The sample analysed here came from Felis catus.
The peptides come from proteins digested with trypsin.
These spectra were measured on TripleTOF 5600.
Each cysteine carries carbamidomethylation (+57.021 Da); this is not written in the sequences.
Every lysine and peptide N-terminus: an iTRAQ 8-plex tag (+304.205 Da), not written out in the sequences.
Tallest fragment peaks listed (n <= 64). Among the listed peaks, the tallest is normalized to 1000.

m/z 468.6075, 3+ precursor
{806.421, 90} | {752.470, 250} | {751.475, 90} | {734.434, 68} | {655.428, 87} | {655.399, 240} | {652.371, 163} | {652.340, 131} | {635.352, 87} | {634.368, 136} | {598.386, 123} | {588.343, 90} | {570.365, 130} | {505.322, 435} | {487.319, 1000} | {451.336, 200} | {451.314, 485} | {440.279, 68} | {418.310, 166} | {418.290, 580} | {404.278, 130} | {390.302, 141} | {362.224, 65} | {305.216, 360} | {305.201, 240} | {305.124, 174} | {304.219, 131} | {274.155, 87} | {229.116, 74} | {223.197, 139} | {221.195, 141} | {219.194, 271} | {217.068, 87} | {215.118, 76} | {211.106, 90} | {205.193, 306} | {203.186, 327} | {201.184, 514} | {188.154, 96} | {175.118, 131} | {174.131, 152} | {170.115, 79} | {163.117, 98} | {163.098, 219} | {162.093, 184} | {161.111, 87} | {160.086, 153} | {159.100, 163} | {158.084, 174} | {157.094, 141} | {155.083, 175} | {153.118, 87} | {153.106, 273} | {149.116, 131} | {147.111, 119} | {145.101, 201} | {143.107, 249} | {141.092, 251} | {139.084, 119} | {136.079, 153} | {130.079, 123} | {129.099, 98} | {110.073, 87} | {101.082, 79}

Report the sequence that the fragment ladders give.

The precursor m/z of 468.6075 at charge 3+ translates to a neutral mass of 1402.801 Da.

y series from the C-terminal end, starting value H2O + H+ (19.018):
y1 451.314: +432.296 = K(+304.21)
y2 598.386: +147.072 = F
y3 655.399: +57.013 = G
y4 752.470: +97.071 = P
From the final y ion to the whole peptide (MH+): 651.34 = residues left unassigned

b-ion series, N-terminus onward, starting at 1.007 (a proton):
b1 418.290: +417.283 = L/I with the terminal +304.21
b2 505.322: +87.032 = S
b3 652.371: +147.049 = M(+15.99)

The peptide ISM[Oxidation]PGFK is the match, with a theoretical mass of 1402.810 Da. Caveat: nothing in these steps tells L from I.

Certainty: 0.98
Fragment matches:
451.314 → y1
598.386 → y2
655.399 → y3
752.470 → y4
418.290 → b1
505.322 → b2
652.371 → b3
806.421 → b5
487.319 → b2-H2O
390.302 → a1